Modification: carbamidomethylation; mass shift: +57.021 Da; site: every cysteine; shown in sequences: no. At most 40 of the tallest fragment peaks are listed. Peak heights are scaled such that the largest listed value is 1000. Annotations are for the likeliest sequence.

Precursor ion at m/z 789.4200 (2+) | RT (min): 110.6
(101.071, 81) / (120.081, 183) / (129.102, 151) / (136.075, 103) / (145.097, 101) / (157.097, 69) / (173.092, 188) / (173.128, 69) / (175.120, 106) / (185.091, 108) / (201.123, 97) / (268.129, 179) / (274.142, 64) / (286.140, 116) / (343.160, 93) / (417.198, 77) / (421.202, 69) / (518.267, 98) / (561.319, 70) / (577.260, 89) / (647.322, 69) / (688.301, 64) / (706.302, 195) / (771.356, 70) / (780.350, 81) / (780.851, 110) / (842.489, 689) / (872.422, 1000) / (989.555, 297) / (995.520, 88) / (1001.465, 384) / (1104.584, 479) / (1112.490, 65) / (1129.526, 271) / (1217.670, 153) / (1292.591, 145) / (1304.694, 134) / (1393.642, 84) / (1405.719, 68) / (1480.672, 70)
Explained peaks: 120.081: imm F, 145.097: a2, 173.092: b2, 175.120: y1, 274.142: b3, 343.160: b4-H2O, 417.198: internal TSLD, 561.319: y4, 842.489: y7, 989.555: y8, 1104.584: y9, 1217.670: y10, 1304.694: y11
Proposed sequence: TATSLDFPALSWLR
How sure: 99%
Modified residues: none
Intensity explained: 40%
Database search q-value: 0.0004

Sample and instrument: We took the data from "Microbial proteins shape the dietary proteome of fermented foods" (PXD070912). Conditions of this sample: material: tempeh; extract: SDS lysate, S-Trap tryptic peptides. The protease used was trypsin. Acquired on Orbitrap Exploris 480 with HCD.